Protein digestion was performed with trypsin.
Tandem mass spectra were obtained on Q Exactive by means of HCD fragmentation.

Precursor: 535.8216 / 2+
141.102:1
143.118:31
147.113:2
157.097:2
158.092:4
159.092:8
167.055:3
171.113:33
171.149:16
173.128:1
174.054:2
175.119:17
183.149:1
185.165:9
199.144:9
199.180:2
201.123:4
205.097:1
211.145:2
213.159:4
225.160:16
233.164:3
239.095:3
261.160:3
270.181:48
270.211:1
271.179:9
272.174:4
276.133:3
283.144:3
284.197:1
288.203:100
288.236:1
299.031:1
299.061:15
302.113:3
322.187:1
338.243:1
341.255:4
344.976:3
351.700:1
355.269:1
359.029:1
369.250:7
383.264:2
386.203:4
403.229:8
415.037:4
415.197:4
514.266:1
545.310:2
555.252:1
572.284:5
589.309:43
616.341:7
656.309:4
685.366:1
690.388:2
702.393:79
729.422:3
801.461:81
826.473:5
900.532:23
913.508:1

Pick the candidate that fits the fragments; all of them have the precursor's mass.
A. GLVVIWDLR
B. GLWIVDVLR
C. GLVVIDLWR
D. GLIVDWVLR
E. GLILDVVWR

Best fit: A

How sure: very high
Identified fragments: y2 = 288.20, y6 = 801.46, y5 = 702.39, b3 = 270.18, y4 = 589.31, b2 = 171.11, a2 = 143.12, y7 = 900.53, y1 = 175.12, int. VV-CO = 171.15, y2-NH3 = 271.18, int. LV-CO = 185.17, int. VV = 199.14, y3 = 403.23, immonium W = 159.09, b4 = 369.25, y4-NH3 = 572.28, int. LV = 213.16, y1-NH3 = 158.09, int. IWD = 415.20, y3-NH3 = 386.20, a4 = 341.26, int. WD = 302.11, int. VIWD = 514.27, y5^2 = 351.70, y5-NH3 = 685.37